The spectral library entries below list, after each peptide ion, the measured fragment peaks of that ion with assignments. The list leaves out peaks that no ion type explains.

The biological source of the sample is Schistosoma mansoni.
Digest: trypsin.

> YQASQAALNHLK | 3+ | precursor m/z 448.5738
101.071 13 Q immonium
110.071 7 H immonium
129.102 3 y1-H2O
131.082 3 AS-CO internal
136.076 100 Y immonium
147.113 5 y1
159.076 2 AS internal
172.108 2 QA-CO internal
198.087 3 SQ-H2O internal
200.103 2 QA internal
216.098 4 SQ internal
223.155 2 HL-CO internal
251.150 5 HL internal
252.109 5 NH internal
260.197 5 y2
269.124 5 QAS-H2O internal
275.103 4 b2-NH3
287.135 5 QAS internal
292.129 14 b2
358.172 3 ASQA internal
363.166 6 b3
365.193 13 LNH internal
397.256 8 y3
436.231 4 ALNH internal
450.197 1 b4
478.278 5 LNHL internal
494.271 3 y4-NH3
511.299 13 y4
578.257 2 b5
607.357 3 y5-NH3
624.383 15 y5
678.395 1 y6-NH3
695.419 20 y6
749.431 1 y7-NH3
766.457 19 y7
877.488 8 y8-NH3
Certainty: near certain

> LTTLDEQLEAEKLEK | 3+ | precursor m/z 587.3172
129.102 57 y1-H2O
130.087 19 y1-NH3
147.113 24 y1
175.108 6 TT-CO internal
185.092 12 TT-H2O internal
187.144 100 a2
197.129 21 b2-H2O
203.103 6 TT internal
215.139 40 b2
217.082 8 DE-CO internal
229.119 11 LD internal
243.135 6 LE internal
245.077 18 DE internal
258.109 6 EQ internal
258.145 15 y2-H2O
276.154 8 y2
298.176 16 b3-H2O
312.156 5 TLD-H2O internal
330.166 15 TLD internal
358.161 5 LDE internal
373.136 18 DEQ internal
389.239 15 y3
442.267 5 AEKL internal
458.226 5 EAEK internal
486.219 10 LDEQ internal
517.334 16 y4
646.376 15 y5
717.414 55 y6
828.446 17 y7-H2O
846.455 69 y7
959.542 59 y8
1070.567 17 y9-NH3
1087.597 19 y9
1216.647 21 y10
1331.670 54 y11
1444.755 9 y12
Certainty: near certain

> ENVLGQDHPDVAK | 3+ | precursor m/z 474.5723
101.071 16 Q immonium
102.055 32 a1
110.071 100 H immonium
129.102 75 y1-H2O
130.086 53 y1-NH3
147.113 65 y1
201.123 14 y2-NH3
216.098 12 a2
218.150 27 y2
226.082 49 b2-H2O
244.092 68 b2
312.154 18 PDV internal
317.218 21 y3
432.248 14 y4
438.173 18 GQDH internal
529.297 58 y5
666.358 15 y6
781.386 21 y7
966.458 49 y9
Certainty: near certain

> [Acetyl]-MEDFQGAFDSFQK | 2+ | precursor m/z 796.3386
120.081 100 F immonium
129.066 4 GA internal
129.102 25 y1-H2O
130.086 7 y1-NH3
146.063 20 a1
174.059 26 b1
227.067 21 ED-H2O internal
235.108 8 SF internal
245.077 52 ED internal
258.146 21 y2-NH3
263.102 6 DF internal
275.172 10 y2
276.134 13 FQ internal
303.101 7 b2
418.129 28 b3
509.272 16 y4
565.195 7 b4
624.297 8 y5
750.280 14 b6
771.373 12 y6
899.422 76 y8
1010.459 15 y9-NH3
Certainty: near certain

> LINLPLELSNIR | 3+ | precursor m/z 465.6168
102.055 35 E immonium
175.119 33 y1
183.149 21 LP-CO internal
199.180 30 a2
200.139 21 IN-CO internal
202.083 9 SN internal
211.144 18 LP internal
228.134 15 IN internal
288.202 12 y2
341.219 76 b3
489.278 100 y4
602.364 90 y5
713.397 16 y6-H2O
731.406 60 y6
Certainty: near certain

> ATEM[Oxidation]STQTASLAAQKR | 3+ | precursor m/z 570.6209
143.082 2 AA internal
145.097 20 a2
155.081 14 b2-H2O
173.092 13 b2
175.119 17 y1
203.103 6 TE-CO internal
212.103 3 TQ-H2O internal
213.087 9 TE-H2O internal
230.113 5 TQ internal
231.098 5 TE internal
235.074 2 M[Oxidation]S internal
259.075 15 EM[Oxidation]-H2O internal
277.085 7 EM[Oxidation] internal
284.124 11 b3-H2O
302.135 3 b3
303.214 6 y2
431.161 3 b4-H2O
431.271 13 y3
464.180 2 M[Oxidation]STQ internal
485.282 2 y4-NH3
502.309 40 y4
518.194 2 b5-H2O
556.321 3 y5-NH3
573.347 79 y5
619.243 2 b6-H2O
686.430 44 y6
747.296 3 b7-H2O
773.462 100 y7
844.500 62 y8
848.346 2 b8-H2O
927.533 3 y9-H2O
945.546 69 y9
1006.407 2 b10-H2O
1056.583 3 y10-NH3
1073.603 20 y10
1174.658 4 y11
1261.680 14 y12
Certainty: near certain